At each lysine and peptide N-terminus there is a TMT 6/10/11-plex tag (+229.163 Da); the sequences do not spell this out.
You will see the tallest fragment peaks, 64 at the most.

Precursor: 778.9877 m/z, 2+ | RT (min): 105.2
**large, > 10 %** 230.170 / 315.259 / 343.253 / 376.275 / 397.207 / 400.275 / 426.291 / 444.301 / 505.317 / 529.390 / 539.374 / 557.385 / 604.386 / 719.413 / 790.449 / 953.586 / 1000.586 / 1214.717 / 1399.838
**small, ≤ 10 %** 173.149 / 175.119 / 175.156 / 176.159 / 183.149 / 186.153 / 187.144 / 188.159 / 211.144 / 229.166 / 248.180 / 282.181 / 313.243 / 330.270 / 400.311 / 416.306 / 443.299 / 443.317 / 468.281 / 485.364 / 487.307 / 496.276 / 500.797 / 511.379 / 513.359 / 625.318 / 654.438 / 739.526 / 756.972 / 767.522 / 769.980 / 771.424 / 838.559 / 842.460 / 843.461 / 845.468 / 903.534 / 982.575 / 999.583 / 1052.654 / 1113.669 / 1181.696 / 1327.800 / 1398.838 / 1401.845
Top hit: ITIPLADVEK
How sure: 99%
Mods: only the fixed ones
Theoretical neutral mass: 1555.9591 Da
Error: +1.1 ppm
Backbone bonds with an ion: 9 of 9
Observed mass: 1555.961 Da
Peaks accounted for: {"376.275": "y1", "505.317": "y2", "604.386": "y3", "719.413": "y4", "790.449": "y5", "903.534": "y6", "1000.586": "y7", "500.797": "y7^2", "1113.669": "y8", "1214.717": "y9", "343.253": "b1", "444.301": "b2", "557.385": "b3", "654.438": "b4", "767.522": "b5", "838.559": "b6", "953.586": "b7", "1052.654": "b8", "1181.696": "b9", "487.307": "y2-H2O", "982.575": "y7-H2O", "426.291": "b2-H2O", "539.374": "b3-H2O", "315.259": "a1", "416.306": "a2", "529.390": "a3", "739.526": "a5", "769.980": "precursor-H2O^2", "183.149": "int. IP-CO", "211.144": "int. IP", "282.181": "int. PLA", "397.207": "int. PLAD", "496.276": "int. PLADV", "625.318": "int. PLADVE", "230.170": "tag ion"}

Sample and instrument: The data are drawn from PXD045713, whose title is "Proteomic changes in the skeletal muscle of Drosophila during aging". The sample was taken from Drosophila melanogaster. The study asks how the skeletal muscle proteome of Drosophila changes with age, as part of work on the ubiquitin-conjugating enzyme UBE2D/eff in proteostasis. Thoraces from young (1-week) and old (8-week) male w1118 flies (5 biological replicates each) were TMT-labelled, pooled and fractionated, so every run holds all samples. Recorded for this sample: run type: fraction series; strain: w1118; material: thorax (skeletal muscle), male; mixed conditions: age 1 week and 8 weeks; fraction: 1. Peptides were generated by digestion with trypsin. Recorded with HCD fragmentation (instrument: Orbitrap Fusion).